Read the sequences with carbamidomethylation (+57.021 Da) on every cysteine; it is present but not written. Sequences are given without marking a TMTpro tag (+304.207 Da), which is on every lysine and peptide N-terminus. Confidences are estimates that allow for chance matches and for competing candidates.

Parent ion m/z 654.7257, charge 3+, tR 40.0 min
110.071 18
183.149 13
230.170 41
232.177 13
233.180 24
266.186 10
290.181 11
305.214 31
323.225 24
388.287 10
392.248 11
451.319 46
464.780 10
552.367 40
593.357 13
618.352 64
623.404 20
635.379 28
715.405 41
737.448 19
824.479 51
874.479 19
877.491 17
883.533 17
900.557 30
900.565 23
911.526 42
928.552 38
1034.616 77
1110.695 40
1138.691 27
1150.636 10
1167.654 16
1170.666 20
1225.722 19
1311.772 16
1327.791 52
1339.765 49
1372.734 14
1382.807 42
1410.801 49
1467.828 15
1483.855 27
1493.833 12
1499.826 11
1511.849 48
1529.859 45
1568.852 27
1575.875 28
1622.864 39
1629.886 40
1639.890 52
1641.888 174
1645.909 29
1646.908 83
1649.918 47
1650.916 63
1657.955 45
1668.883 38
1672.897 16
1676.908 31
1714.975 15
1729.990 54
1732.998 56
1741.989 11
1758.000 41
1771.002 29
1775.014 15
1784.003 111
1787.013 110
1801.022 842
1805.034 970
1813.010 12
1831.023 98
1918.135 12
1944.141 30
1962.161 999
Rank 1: SSRPPVPISNATK - fairly high, 90%
Modified residues: only the fixed ones; Molecular formula: C74[13C]14H150N20[15N]4O25; Calculated mass: 1961.1555 Da; Error: -0.1 ppm; Share of listed intensity explained: 35%; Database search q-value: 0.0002; Organism: Rattus norvegicus; Measured neutral mass: 1961.155 Da
Peak identities: intact tag 305.214 | b1 392.248 | y1 451.319 | b6 2+ 464.780 | y2 552.367 | b3-NH3 618.352 | y3 623.404 | b3 635.379 | b4-NH3 715.405 | y4 737.448 | y5 824.479 | a6 900.557 | b6-NH3 911.526 | b6 928.552 | y7 1034.616 | a8 1110.695 | b8 1138.691 | b9 1225.722 | a10 1311.772 | y10 1327.791 | b10 1339.765 | a11 1382.807 | b11 1410.801 | a12 1483.855 | b12-H2O 1493.833 | b12 1511.849 | parent 1962.161

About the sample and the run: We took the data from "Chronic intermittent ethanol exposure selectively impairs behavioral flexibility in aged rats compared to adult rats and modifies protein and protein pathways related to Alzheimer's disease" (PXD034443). The sample analysed here came from Rattus norvegicus. Sample details: material: hippocampus; time: aged (70 weeks old at start); tmt mix: ethanol gavage and water gavage rats; fraction: 11. Proteolytic enzyme: trypsin. Acquisition instrument: Q Exactive HF.